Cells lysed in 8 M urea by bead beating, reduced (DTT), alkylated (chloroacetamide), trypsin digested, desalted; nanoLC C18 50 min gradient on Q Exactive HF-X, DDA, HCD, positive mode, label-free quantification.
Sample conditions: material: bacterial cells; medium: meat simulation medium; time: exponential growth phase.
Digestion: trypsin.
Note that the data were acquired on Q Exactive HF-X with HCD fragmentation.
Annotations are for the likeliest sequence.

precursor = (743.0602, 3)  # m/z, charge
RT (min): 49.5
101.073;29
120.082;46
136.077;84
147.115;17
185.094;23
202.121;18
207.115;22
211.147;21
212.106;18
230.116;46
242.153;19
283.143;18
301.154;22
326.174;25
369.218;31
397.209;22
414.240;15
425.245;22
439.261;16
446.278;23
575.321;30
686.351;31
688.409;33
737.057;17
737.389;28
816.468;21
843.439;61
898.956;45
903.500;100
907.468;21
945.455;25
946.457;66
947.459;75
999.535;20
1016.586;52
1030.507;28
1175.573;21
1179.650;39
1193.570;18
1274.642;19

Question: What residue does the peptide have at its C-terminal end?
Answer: K (lysine).

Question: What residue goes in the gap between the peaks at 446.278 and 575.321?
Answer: Gap of 129.043 observed, consistent with residue mass 129.043 for glutamate (E).

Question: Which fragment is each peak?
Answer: 147.115 = y1 +K, 446.278 = y4 +NGK, 575.321 = y5 +E, 688.409 = y6 +I, 816.468 = y7 +Q, 903.500 = y8 +S, 1016.586 = y9 +L, 1179.650 = y10 +Y, 843.439 = y16(2+), 907.468 = y17(2+) +Q, 999.535 = y19(2+) +AL, 230.116 = b2 +QT, 301.154 = b3 +A, 414.240 = b4 +L, 898.956 = y17-17(2+), 212.106 = b2-18, 283.143 = b3-18, 397.209 = b4-17, 1030.507 = b11-18, 1193.570 = b12-18, 101.073 = a1, 202.121 = a2, 737.057 = parent-18(3+), 737.389 = parent-17(3+), 242.153 = LQ internal, 120.082 = imm F, 136.077 = imm Y

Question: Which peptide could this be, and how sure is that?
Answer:
* QTALQGGFSSAYLSQIENGKK: 0.99

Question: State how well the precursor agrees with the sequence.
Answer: Calculated m/z: 743.0500; error: +13.8 ppm.

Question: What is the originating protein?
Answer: Helix-turn-helix transcriptional regulator (KII88_09005, A0AB35G1I0, Leuconostoc gelidum), residues 24 to 44.